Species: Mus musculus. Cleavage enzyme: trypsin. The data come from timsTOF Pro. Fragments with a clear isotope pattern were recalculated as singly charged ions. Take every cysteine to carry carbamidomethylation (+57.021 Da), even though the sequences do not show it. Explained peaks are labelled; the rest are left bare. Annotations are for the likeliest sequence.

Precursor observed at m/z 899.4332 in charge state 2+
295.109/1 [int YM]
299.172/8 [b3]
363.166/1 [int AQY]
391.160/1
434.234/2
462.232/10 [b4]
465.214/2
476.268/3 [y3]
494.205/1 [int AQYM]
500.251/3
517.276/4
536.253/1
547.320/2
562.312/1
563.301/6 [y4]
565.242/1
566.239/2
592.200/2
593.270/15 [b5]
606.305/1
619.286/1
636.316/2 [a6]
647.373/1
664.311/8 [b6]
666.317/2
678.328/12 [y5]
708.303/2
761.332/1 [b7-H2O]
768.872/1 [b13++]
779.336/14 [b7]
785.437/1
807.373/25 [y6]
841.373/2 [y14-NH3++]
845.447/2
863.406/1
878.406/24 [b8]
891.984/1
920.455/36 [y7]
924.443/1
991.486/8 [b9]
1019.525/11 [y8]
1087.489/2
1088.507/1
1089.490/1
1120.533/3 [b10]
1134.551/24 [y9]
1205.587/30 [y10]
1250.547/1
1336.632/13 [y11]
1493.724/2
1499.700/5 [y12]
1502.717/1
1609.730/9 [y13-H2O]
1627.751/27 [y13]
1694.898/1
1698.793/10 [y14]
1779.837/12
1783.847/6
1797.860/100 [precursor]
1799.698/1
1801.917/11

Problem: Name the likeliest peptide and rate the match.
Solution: VAQYMADVLEDSK(+86.04)DK [90%]

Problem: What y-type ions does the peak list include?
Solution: y3, y4, y5, y6, y7, y8, y9, y10, y11, y12, y13 and y14.

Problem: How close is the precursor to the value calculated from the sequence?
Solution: The error is +0.9 ppm relative to the theoretical m/z of 899.4324.